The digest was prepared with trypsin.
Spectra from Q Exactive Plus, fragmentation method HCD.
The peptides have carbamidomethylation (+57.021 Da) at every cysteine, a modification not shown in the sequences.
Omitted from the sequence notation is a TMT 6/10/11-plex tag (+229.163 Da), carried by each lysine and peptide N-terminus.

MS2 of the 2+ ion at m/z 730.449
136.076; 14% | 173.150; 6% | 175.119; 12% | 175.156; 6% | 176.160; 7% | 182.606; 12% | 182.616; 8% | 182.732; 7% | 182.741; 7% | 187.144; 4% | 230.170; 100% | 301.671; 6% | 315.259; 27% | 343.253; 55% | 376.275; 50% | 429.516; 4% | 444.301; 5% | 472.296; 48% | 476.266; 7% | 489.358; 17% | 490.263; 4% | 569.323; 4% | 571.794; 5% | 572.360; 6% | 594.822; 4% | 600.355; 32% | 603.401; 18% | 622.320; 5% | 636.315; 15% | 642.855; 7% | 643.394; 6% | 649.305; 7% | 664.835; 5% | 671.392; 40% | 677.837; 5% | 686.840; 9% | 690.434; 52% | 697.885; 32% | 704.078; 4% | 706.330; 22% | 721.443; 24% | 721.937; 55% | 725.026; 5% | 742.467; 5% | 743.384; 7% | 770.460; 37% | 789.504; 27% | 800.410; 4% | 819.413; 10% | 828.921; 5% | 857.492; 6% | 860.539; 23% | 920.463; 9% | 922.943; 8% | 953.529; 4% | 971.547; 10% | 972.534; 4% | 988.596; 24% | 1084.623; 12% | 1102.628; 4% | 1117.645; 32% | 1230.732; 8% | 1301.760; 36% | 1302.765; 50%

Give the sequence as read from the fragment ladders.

The uncharged mass of the precursor at m/z 730.449 (2+) is 1458.883 Da.

y series, C-terminal residue first, counted from water plus a proton (19.018):
y1 376.275: +357.257 = K(+229.16)
y2 489.358: +113.083 = L/I
y3 603.401: +114.043 = N
y4 690.434: +87.033 = S
y5 789.504: +99.070 = V
y6 860.539: +71.035 = A
y7 988.596: +128.057 = Q
y8 1117.645: +129.049 = E
Mass difference, last y ion to MH+: 342.25 = L/I with the terminal +229.16

b ladder (N-terminus first), start = proton (1.007):
b1 343.253: +342.246 = L/I with the terminal +229.16
b2 472.296: +129.043 = E
b3 600.355: +128.059 = Q
b4 671.392: +71.037 = A
b5 770.460: +99.068 = V
b6 857.492: +87.032 = S
b8 1084.623: +227.131 = possibly A + R, or L/I + N, or Q + V
What is left from the last b ion to MH+ less water: 357.26 = K(+229.16)

Answer: the peptide is IEQAVSNLK, with calculated mass 1458.881 Da. The masses do not tell L from I, so that choice is not read from the ladders.

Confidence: 0.99
What each peak is: 230.170 is cleaved tag | 315.259 is a1 | 343.253 is b1 | 376.275 is y1 | 444.301 is a2 | 472.296 is b2 | 489.358 is y2 | 572.360 is a3 | 600.355 is b3 | 603.401 is y3 | 643.394 is a4 | 671.392 is b4 | 690.434 is y4 | 721.443 is precursor-H2O++ | 721.937 is precursor-NH3++ | 742.467 is a5 | 770.460 is b5 | 789.504 is y5 | 857.492 is b6 | 860.539 is y6 | 953.529 is b7-H2O | 988.596 is y7 | 1084.623 is b8 | 1117.645 is y8